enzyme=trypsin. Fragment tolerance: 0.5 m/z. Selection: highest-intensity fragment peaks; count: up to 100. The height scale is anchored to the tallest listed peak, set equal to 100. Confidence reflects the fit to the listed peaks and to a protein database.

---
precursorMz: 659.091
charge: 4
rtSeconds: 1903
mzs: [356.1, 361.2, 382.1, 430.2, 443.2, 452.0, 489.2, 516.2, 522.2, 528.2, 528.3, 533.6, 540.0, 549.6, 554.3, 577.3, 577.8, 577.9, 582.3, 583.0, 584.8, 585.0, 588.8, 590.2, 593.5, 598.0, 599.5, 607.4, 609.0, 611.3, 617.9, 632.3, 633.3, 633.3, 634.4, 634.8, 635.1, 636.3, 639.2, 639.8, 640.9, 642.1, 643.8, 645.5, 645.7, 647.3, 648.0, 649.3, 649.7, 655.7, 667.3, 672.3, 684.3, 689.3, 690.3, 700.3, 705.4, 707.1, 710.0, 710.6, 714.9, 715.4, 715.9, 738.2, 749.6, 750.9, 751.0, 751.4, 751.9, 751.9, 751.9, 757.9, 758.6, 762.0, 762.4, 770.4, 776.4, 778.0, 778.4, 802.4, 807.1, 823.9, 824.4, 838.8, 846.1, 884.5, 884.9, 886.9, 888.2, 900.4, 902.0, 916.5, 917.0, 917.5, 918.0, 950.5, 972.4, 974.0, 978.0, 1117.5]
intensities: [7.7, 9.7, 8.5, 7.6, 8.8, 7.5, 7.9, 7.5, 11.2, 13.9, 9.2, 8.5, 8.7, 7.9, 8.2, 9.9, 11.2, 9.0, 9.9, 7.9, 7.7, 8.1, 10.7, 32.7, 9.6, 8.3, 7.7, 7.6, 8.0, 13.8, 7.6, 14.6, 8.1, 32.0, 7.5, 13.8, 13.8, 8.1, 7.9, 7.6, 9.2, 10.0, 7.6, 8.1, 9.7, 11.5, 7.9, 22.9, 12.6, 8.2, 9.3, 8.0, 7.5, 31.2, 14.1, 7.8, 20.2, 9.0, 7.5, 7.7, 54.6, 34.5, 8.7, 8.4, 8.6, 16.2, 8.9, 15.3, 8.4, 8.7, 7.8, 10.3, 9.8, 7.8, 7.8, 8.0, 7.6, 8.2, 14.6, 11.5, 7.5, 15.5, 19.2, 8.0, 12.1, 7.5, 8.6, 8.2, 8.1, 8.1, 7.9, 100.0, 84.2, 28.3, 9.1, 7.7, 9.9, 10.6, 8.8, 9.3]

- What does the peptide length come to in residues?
  Its length is 25 residues.

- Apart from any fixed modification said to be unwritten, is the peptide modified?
  Yes, it carries oxidation on M5 and oxidation on M11.

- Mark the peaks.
  577.3 is y6+ | 705.4 is y7+ +Q | 776.4 is y8+ +A | 633.3 is y12++ | 714.9 is y13++ +Y | 823.9 is y15++ +M(+15.99)A | 888.2 is y17++ +GA | 917.0 is y18++ +G | 443.2 is b4+ | 590.2 is b5+ +M(+15.99) | 689.3 is b6+ +V | 802.4 is b7+ +I | 672.3 is b6-NH3+ | 690.3 is b6+ 13C

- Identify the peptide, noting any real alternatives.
  1) TVNQM(+15.99)VIGGAM(+15.99)AYTFLKAQGKSTGK 0.99